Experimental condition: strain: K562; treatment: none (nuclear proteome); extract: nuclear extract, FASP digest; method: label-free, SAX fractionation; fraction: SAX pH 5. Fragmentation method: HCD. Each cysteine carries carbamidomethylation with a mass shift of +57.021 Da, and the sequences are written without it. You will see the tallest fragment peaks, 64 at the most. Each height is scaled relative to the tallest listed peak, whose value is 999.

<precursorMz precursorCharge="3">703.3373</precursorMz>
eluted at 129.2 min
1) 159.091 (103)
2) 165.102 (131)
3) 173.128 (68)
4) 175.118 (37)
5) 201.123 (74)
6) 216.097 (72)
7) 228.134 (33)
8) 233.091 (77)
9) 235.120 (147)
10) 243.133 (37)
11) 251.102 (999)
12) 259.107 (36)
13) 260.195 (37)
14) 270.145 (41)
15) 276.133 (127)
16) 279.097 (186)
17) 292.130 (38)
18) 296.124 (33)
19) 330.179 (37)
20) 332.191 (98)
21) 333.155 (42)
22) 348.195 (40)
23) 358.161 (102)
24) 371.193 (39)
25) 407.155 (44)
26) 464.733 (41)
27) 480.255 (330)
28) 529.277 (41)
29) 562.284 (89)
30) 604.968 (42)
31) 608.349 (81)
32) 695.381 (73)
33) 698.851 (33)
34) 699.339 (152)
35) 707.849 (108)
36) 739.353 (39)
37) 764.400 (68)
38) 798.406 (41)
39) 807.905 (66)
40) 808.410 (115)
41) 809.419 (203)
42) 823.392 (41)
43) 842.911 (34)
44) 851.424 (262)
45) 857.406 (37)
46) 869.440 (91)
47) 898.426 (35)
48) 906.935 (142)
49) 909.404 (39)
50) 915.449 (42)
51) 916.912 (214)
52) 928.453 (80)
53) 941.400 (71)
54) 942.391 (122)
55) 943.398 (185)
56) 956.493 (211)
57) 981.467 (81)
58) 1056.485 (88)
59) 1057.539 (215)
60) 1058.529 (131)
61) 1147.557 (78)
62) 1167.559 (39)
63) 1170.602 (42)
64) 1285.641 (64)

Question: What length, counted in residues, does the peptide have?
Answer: It has 18 residues.

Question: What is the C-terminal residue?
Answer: Asparagine, N.

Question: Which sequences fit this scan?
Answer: DYQSSLEDLTFNSKPHIN
Confidence: 0.99

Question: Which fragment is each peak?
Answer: 480.255 y4 | 608.349 y5 +K | 695.381 y6 +S | 348.195 y6++ | 809.419 y7 +N | 956.493 y8 +F | 1057.539 y9 +T | 529.277 y9++ | 1285.641 y11 +DL | 707.849 y12++ +E | 807.905 y14++ +SL | 851.424 y15++ +S | 915.449 y16++ +Q | 279.097 b2 +DY | 407.155 b3 +Q | 228.134 y2-H2O | 698.851 y12-H2O++ | 699.339 y12-NH3++ | 842.911 y15-NH3++ | 906.935 y16-NH3++ | 251.102 a2 | 173.128 int(SL-CO) | 201.123 int(SL) | 216.097 int(QS) | 235.120 int(PH) | 243.133 int(LE) | 292.130 int(YQ) | 358.161 int(LED) | 808.410 y14++ iso1

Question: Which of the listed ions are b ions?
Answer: b2 and b3.

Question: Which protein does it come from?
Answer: Pre-mRNA cleavage complex 2 protein Pcf11 (PCF11, O94913), residues 21 to 38.

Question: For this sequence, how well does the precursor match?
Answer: The m/z calculates to 703.3359, so the error is +2.0 ppm.